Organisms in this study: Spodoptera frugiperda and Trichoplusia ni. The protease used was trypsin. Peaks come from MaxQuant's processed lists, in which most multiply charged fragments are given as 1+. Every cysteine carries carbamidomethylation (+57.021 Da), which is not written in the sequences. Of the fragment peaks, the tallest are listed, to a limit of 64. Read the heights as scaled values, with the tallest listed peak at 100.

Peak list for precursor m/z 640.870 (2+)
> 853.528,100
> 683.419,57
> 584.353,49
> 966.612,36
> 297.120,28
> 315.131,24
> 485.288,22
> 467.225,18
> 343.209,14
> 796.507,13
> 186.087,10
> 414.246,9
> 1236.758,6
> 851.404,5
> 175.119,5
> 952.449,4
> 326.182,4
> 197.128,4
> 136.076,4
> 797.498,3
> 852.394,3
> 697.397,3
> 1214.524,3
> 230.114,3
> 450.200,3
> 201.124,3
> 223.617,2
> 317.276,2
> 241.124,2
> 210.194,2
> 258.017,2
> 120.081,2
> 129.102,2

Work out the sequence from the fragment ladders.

For precursor m/z 640.870 and charge 2+: neutral mass 1279.725 Da.

y ions: C-terminus first, starting mass water plus a proton (19.018):
y1 175.119: +156.101 = R
y3 343.209: +168.090 = a gap that may be A + P (this step gives no order)
y4 414.246: +71.037 = A
y5 485.288: +71.042 = A
y6 584.353: +99.065 = V
y7 683.419: +99.066 = V
y8 796.507: +113.088 = L/I
y9 853.528: +57.021 = G
y10 966.612: +113.084 = L/I
The gap from the last y ion to the whole peptide (MH+) is 314.12, which corresponds to a gap that may be Q + W (this step gives no order)

Beginning at a proton (1.007), read the b ions from the N-terminus:
b? 315.131: +314.124 = a gap that may be Q + W (this step gives no order)
b? 697.397: +382.266 = an open gap

Result: <314.124>LGLVVAA<168.090>R, incomplete where a mass is shown. Each L may be isoleucine.

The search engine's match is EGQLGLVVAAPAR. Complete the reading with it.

- EGQ: calculated 314.123, observed 314.124
- PA: calculated 168.090, observed 168.090
Calculated mass 1279.725 Da; observed 1279.725 Da.

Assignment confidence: 0.99
Labelled peaks: 175.119 = y1 +R; 343.209 = y3 +PA; 414.246 = y4 +A; 485.288 = y5 +A; 584.353 = y6 +V; 683.419 = y7 +V; 796.507 = y8 +L; 853.528 = y9 +G; 966.612 = y10 +L; 315.131 = b3 +EGQ; 697.397 = b7; 326.182 = y3-NH3; 297.120 = b3-H2O; 467.225 = b5-H2O; 186.087 = int GQ